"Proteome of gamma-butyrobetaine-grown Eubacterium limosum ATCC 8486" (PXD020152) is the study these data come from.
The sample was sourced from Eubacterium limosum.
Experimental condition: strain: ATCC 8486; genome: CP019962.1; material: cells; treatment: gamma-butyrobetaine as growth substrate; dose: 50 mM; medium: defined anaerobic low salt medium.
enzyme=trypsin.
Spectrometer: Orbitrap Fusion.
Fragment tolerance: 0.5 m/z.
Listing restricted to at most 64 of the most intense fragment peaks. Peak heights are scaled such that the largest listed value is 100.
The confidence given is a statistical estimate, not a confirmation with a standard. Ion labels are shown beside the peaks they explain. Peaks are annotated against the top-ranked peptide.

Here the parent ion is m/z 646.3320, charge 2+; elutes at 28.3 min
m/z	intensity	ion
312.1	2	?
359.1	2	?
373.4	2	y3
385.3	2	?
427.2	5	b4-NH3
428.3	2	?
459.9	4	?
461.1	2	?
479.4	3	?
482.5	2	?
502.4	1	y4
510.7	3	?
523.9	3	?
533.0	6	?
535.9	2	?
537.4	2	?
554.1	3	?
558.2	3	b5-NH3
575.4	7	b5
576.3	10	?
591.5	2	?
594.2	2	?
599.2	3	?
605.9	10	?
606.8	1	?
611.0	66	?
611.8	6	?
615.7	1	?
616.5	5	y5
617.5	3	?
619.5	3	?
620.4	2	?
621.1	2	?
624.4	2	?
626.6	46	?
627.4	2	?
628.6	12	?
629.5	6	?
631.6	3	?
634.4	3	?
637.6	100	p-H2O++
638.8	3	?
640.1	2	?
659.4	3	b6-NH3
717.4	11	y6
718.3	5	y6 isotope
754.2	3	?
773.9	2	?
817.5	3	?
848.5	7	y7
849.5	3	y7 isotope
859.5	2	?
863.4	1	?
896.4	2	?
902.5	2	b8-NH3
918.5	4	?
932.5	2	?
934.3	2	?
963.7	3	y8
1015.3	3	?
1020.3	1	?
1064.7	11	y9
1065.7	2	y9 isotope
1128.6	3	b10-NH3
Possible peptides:
* QVTDMTNELLK, confident, 99%
Mods: none | Theoretical neutral mass: 1290.6490 Da | Error: +0.4 ppm | Measured neutral mass: 1290.649 Da | Residues whose order the peaks leave open: Q1-V2, L9-K11